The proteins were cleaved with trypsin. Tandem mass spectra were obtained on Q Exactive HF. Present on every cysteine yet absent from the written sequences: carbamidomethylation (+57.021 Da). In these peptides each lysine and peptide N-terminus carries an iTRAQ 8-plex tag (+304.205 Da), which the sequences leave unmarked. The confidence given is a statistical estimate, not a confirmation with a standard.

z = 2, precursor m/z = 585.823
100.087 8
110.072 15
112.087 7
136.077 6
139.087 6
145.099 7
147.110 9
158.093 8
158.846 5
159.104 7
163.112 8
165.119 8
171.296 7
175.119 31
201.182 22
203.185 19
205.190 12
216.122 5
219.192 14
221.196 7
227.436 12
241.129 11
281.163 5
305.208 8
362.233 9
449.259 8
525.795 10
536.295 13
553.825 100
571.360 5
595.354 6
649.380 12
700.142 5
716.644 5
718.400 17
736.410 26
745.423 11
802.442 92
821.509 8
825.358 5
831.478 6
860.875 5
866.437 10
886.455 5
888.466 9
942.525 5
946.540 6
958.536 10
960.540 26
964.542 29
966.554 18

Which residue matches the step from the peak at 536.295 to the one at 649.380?
The observed gap, 113.085, agrees with the residue mass of leucine or isoleucine (L/I), 113.084.

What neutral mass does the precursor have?
That works out to 1169.631 Da: (m/z − 1.00728) × 2.

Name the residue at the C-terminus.
It is arginine (R).

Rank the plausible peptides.
* GSSLSIM(ox)R (99%)

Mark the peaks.
112.087 → imm R-NH3
158.093 → y1-NH3
175.119 → y1
305.208 → cleaved tag
362.233 → b1
449.259 → b2
536.295 → b3
553.825 → p-CH4SO++
649.380 → b4
718.400 → b5-H2O
736.410 → b5
831.478 → b6-H2O

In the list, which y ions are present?
y1.

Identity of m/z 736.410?
The peak at m/z 736.410 is the ion b5, which here means the first 5 residues (GSSLS), charge 1+.

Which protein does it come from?
protein-ribulosamine 3-kinase (A0A8C2XXF2), residues 397 to 404 (shared; other genes: 2).